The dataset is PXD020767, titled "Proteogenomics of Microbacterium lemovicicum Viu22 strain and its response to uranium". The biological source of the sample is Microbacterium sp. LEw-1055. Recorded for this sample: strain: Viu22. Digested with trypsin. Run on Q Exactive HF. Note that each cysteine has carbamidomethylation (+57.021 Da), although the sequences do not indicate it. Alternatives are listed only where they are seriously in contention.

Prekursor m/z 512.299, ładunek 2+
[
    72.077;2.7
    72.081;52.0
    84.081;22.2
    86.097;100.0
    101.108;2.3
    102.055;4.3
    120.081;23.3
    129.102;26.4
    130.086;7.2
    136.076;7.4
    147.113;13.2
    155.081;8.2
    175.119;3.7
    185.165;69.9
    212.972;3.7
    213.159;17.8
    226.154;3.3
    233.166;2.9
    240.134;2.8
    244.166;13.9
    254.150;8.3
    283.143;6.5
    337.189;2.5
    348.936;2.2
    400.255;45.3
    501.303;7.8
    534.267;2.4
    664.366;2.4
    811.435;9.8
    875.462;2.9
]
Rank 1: VIFYTPGVK
Estimated probability: 99%
Modified residues: none | Calculated monoisotopic mass: 1022.5801 Da | Residues the ladder does not order: V1-I2, P6-V8
Ion assignments:
| m/z | ion |
|---|---|
| 72.081 | immonium V |
| 84.081 | immonium K-NH3 |
| 86.097 | immonium L/I |
| 101.108 | immonium K |
| 120.081 | immonium F |
| 129.102 | y1-H2O |
| 130.086 | y1-NH3 |
| 136.076 | immonium Y |
| 147.113 | y1 |
| 155.081 | internal PG |
| 185.165 | a2 |
| 213.159 | b2 |
| 254.150 | internal PGV |
| 400.255 | y4 |
| 501.303 | y5 |
| 664.366 | y6 |
| 811.435 | y7 |